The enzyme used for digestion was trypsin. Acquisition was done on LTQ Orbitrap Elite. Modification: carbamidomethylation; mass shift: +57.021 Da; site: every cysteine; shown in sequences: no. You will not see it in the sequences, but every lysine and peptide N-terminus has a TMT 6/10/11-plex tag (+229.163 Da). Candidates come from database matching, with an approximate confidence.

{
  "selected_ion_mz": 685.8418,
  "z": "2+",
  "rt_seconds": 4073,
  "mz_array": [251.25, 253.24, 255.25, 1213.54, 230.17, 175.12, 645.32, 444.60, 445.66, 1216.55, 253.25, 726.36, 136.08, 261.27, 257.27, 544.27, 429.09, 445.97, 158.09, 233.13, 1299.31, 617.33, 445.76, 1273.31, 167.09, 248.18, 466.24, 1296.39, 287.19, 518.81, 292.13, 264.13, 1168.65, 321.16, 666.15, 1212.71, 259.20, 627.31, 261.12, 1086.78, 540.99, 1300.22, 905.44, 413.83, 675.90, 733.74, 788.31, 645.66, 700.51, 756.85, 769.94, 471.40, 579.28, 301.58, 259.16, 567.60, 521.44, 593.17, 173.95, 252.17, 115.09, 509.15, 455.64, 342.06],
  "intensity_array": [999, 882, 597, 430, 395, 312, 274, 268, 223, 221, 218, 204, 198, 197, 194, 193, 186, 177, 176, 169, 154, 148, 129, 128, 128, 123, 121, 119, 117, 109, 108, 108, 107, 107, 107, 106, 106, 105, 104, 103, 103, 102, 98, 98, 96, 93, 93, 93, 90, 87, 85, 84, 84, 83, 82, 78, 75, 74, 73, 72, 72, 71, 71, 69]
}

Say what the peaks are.
175.12 -> y1 +R, 466.24 -> y3 +QY, 726.36 -> y5 +PY, 287.19 -> b1 +G, 544.27 -> b3 +PC, 645.32 -> b4 +T, 905.44 -> b6 +PY, 158.09 -> y1-NH3, 321.16 -> y2-NH3, 627.31 -> b4-H2O, 259.20 -> a1, 617.33 -> a4, 136.08 -> imm. Y, 230.17 -> intact tag

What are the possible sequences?
GPCTPYQYR
Assignment confidence: 98%
Alternatives: n/a

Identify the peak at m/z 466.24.
The ion y3 gives the peak at m/z 466.24; it corresponds to the last 3 residues (QYR), charge 1+.